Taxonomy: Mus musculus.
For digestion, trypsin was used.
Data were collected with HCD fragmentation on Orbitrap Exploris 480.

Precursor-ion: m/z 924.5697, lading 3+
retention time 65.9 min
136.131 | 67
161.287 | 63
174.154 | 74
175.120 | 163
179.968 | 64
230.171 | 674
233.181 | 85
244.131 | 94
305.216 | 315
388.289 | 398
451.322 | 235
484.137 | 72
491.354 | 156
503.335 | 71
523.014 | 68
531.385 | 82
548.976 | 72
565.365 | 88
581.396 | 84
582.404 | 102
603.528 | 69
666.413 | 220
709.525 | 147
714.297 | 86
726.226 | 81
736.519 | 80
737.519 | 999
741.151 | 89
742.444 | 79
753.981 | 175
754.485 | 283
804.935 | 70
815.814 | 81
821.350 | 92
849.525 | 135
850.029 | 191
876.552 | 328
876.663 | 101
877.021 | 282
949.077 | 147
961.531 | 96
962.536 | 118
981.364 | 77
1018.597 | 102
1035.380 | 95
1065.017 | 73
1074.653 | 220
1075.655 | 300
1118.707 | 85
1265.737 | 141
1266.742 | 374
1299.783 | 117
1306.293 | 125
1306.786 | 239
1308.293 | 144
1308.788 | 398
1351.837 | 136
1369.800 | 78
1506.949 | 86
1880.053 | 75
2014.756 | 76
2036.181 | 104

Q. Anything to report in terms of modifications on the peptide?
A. The answer is yes: a TMTpro tag on the N-terminus, a TMTpro tag on K1, a TMTpro tag on K8 and a TMTpro tag on K15.

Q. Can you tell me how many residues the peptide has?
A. Peptide length = 15 residues.

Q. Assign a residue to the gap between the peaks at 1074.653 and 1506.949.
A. Gap: 432.296 | Match: lysine (K) with a TMTpro tag | Residue mass: 432.302

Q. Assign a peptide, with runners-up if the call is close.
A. (+304.21)-K(+304.21)PASGTDK(+304.21)PTPLTNK(+304.21) - 99%

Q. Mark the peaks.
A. {"451.322": "y1", "565.365": "y2", "666.413": "y3", "876.552": "y5", "1074.653": "y7", "1506.949": "y8", "753.981": "y8²⁺", "737.519": "b1", "1265.737": "b7", "849.525": "b8²⁺", "709.525": "a1", "305.216": "cleaved tag", "754.485": "y8²⁺ M+1", "850.029": "b8²⁺ M+1"}

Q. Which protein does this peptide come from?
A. Arf-GAP with SH3 domain, ANK repeat and PH domain-containing protein 2 (Asap2, Q7SIG6), residues 849 to 863.